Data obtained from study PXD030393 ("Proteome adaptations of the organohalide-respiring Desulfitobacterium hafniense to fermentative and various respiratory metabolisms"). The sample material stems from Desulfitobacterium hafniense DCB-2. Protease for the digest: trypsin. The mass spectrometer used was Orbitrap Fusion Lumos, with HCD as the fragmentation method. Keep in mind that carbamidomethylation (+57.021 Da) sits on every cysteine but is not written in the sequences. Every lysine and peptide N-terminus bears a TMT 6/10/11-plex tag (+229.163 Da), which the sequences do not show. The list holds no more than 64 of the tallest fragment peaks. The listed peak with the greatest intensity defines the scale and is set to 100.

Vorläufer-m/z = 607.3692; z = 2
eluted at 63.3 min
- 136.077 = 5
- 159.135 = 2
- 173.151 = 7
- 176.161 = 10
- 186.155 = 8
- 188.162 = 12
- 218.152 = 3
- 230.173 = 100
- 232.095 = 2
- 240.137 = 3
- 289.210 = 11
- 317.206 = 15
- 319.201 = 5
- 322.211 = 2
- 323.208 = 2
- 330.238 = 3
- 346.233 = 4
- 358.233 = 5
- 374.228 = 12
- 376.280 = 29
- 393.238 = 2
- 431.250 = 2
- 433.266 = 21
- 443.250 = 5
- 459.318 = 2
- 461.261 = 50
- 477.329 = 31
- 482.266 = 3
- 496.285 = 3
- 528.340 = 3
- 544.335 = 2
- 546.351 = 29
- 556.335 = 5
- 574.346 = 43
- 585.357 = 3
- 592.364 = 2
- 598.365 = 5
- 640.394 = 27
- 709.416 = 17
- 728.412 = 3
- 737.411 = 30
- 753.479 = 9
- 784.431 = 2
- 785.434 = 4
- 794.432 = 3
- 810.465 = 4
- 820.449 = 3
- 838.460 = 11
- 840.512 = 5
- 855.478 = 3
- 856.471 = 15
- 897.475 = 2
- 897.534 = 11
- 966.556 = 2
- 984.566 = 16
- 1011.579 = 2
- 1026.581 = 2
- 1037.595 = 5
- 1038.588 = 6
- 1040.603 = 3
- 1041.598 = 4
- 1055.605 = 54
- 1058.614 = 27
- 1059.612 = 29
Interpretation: SGSLYTK (0.99)
Chemical formula: C49[13C]8H94N10[15N]2O16
Precursor mass error: +9.8 ppm
Cleavages seen: 6 of 6
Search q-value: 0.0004
Precursor neutral mass: 1212.724 Da
Residues the ladder does not order: none
Ion assignments: {"376.280": "y1", "477.329": "y2", "640.394": "y3", "753.479": "y4", "840.512": "y5", "897.534": "y6", "317.206": "b1", "374.228": "b2", "461.261": "b3", "574.346": "b4", "737.411": "b5", "838.460": "b6", "459.318": "y2-H2O", "443.250": "b3-H2O", "556.335": "b4-H2O", "820.449": "b6-H2O", "289.210": "a1", "346.233": "a2", "433.266": "a3", "546.351": "a4", "709.416": "a5", "810.465": "a6", "598.365": "prec-H2O++", "136.077": "Imm-Y", "230.173": "intact tag"}